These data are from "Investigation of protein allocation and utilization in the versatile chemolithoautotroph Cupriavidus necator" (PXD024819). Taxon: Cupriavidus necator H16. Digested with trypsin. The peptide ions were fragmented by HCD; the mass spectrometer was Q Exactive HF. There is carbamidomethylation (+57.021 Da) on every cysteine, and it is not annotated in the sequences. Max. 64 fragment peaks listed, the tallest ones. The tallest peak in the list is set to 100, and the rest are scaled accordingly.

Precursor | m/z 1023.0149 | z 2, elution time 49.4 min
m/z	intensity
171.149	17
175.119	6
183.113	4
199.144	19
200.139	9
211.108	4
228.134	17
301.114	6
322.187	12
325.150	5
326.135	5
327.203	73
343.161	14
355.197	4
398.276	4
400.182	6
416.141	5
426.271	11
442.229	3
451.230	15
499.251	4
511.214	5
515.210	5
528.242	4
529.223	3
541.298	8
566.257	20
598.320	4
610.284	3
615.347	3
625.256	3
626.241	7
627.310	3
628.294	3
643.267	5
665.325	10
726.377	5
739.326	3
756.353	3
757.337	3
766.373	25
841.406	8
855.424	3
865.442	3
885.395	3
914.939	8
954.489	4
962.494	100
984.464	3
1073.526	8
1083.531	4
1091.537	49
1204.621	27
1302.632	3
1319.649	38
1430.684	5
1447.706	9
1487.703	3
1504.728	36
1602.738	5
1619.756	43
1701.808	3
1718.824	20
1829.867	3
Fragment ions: y1 (175.119), y2 (322.187), y3 (451.230), y4 (566.257), y5 (665.325), y6 (766.373), y7 (865.442), y8 (962.494), y9 (1091.537), y10 (1204.621), y11 (1319.649), y12 (1447.706), y13 (1504.728), y14 (1619.756), y15 (1718.824), b2 (199.144), b3 (327.203), b4 (426.271), b5 (541.298), b6 (598.320), b7 (726.377), b8 (841.406), b9 (954.489), b10 (1083.531), y9-H2O (1073.526), y11-NH3 (1302.632), y12-NH3 (1430.684), y13-NH3 (1487.703), y14-NH3 (1602.738), y15-NH3 (1701.808), y16-NH3 (1829.867), y16-H2O^2+ (914.939), a2 (171.149), a4 (398.276), VQ-CO internal (200.139), VQ internal (228.134), DGQ internal (301.114), QVD internal (343.161), QVDG internal (400.182), DGQD internal (416.141), VQVD internal (442.229)
Top candidate: VVQVDGQDIEPVTVDEFR
Reliability: firm, 99%
Competing matches: nothing close
Modified residues: none | Precursor error: +1.9 ppm | Explained intensity: 88% | Bonds covered: 16 of 17 | Protein's organism: Cupriavidus necator | Observed mass: 2044.015 Da | Order not shown by the fragments: none